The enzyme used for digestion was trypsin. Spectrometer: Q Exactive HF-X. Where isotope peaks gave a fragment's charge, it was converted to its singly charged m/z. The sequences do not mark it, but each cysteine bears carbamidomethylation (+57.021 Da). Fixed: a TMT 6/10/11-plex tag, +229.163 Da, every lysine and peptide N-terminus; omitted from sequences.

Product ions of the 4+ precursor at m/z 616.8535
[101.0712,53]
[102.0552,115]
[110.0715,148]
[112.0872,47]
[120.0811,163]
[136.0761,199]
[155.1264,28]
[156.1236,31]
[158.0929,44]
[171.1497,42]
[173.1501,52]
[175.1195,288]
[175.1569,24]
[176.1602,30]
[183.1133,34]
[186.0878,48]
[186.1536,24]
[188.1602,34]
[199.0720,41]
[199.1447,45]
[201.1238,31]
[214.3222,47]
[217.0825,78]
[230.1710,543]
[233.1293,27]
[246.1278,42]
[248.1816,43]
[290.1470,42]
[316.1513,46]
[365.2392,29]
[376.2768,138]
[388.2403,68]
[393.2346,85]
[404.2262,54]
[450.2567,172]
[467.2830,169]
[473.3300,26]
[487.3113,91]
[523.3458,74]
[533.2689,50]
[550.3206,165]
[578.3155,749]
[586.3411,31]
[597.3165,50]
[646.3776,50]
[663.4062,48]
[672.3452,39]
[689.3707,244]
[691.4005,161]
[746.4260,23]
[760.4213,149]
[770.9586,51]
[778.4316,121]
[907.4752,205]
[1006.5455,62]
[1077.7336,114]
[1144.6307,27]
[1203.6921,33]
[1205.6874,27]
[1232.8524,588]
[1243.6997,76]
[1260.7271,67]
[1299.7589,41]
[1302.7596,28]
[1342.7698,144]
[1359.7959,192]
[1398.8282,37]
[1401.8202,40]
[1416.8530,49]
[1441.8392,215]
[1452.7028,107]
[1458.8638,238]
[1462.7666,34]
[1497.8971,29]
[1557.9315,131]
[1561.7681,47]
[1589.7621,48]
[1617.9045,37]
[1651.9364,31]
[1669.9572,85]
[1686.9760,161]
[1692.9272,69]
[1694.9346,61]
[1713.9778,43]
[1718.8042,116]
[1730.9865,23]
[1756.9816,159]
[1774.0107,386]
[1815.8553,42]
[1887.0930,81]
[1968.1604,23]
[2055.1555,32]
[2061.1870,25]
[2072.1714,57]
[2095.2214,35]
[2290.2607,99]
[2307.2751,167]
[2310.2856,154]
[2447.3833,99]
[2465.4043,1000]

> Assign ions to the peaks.
mz,ion
101.0712,immonium Q
102.0552,immonium E
112.0872,immonium R-17
136.0761,immonium Y
158.0929,y1-17
171.1497,internal VV-28
175.1195,y1
183.1133,internal IS-18
186.0878,internal GQ
199.0720,internal SE-18
199.1447,internal VV
201.1238,internal IS
217.0825,internal SE
230.1710,cleaved tag
316.1513,internal SEV
365.2392,a1
393.2346,b1
404.2262,y3
450.2567,b2
533.2689,y4
550.3206,a3
578.3155,b3
663.4062,a4
672.3452,y5-17
689.3707,y5
691.4005,b4
760.4213,b5-18
770.9586,y11-17(2+)
778.4316,b5
907.4752,b6
1006.5455,b7
1144.6307,y7-17
1243.6997,y8-17
1260.7271,y8
1342.7698,y9-17
1359.7959,y9
1441.8392,y10-17
1458.8638,y10
1557.9315,y11
1669.9572,y12-17
1686.9760,y12
1756.9816,y13-17
1774.0107,y13
1887.0930,y14
2055.1555,y16-17
2061.1870,b14
2072.1714,y16

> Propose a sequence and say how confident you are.
1. YGQISEVVVVKDRETQR [very strong, 99%]

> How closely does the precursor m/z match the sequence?
theoretical_mz=616.8536; error=-0.1 ppm.

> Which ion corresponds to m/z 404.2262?
It is y3 at m/z 404.2262: the last 3 residues (TQR), charge 1+.

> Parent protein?
Cold-inducible RNA-binding protein (CIRBP, Q14011), residues 29 to 45.